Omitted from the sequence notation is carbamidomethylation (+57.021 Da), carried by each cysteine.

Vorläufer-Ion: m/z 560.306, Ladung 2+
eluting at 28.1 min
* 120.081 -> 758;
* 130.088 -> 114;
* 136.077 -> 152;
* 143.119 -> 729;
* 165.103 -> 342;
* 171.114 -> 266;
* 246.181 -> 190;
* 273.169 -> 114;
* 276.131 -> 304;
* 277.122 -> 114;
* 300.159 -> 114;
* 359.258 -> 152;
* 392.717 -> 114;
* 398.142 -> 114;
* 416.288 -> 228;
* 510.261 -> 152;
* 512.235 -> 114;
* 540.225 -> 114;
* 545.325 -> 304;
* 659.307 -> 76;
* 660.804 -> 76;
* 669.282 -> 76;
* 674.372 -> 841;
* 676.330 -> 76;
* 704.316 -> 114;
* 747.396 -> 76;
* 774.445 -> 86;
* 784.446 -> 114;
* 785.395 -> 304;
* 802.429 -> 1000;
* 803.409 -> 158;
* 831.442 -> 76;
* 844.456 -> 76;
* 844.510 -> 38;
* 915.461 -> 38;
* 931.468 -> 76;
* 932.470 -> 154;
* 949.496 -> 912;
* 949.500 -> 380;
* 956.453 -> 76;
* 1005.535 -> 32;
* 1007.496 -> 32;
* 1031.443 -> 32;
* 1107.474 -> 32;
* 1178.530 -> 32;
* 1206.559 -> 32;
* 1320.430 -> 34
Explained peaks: y7 = 802.429; y6 = 674.372; Imm-F = 120.081; a2 = 143.119; y8 = 949.500; y7-NH3 = 785.395; y5 = 545.325; b2 = 171.114; y4 = 416.288; y2 = 246.181; y8-NH3 = 932.470; y1-NH3 = 130.088; y5^2 = 273.169; y7-H2O^2 = 392.717; b6 = 704.316; a6 = 676.330
Sequence: GIFQEEGIVK - near certain
Mods: none
Calculated mass: 1118.5972 Da
Share of listed intensity explained: 60%
Protein: LOW QUALITY PROTEIN: 5-oxoprolinase (LOC101508374, A0A1S2YI71)
Location: 894-903

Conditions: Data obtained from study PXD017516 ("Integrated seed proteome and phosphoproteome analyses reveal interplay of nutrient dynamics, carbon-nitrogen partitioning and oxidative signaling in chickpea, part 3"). Organism: Cicer arietinum. Protease for the digest: trypsin. Instrument of acquisition: TripleTOF 6600.